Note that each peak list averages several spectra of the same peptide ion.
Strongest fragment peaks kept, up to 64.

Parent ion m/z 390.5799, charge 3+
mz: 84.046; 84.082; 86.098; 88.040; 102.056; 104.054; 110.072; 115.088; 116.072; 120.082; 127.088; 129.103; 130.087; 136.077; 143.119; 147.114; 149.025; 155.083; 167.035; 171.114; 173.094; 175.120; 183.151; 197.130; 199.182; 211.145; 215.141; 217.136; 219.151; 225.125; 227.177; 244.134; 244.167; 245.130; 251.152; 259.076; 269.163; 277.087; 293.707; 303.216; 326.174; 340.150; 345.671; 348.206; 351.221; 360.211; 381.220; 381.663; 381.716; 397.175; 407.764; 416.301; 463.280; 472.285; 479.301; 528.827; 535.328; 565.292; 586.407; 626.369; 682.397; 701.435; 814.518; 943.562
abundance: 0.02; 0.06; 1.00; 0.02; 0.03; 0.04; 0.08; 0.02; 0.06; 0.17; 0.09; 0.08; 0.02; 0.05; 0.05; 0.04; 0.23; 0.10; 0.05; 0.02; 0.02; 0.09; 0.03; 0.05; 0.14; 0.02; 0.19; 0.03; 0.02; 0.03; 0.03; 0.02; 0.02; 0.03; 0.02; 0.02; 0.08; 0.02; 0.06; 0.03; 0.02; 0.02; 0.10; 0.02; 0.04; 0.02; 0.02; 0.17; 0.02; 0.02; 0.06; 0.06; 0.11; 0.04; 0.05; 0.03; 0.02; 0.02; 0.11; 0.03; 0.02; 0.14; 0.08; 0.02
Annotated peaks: 84.046 -> immonium E-H2O | 84.082 -> immonium K-NH3 | 86.098 -> immonium L/I | 88.040 -> immonium D | 102.056 -> immonium E | 143.119 -> int(GL-CO) | 171.114 -> int(GL) | 175.120 -> y1 | 199.182 -> a2 | 227.177 -> b2 | 293.707 -> y5++ | 303.216 -> y2 | 351.221 -> y6++ | 407.764 -> y7++ | 416.301 -> y3 | 463.280 -> y8-H2O++ | 472.285 -> y8++ | 528.827 -> y9++ | 586.407 -> y5 | 701.435 -> y6 | 814.518 -> y7 | 943.562 -> y8
Likeliest peptide: ILELDGLLKR
Match confidence: near certain
Modifications: none
Formula: C53H96N14O15
Calculated mass: 1168.7180 Da
Matched intensity: 51%
From protein: sn-glycerol-3-phosphate import ATP-binding protein UgpC (ugpC, P10907)
Residues the ladder does not order: G6-L7

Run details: Sample from Escherichia coli. Ion dissociation was performed by HCD.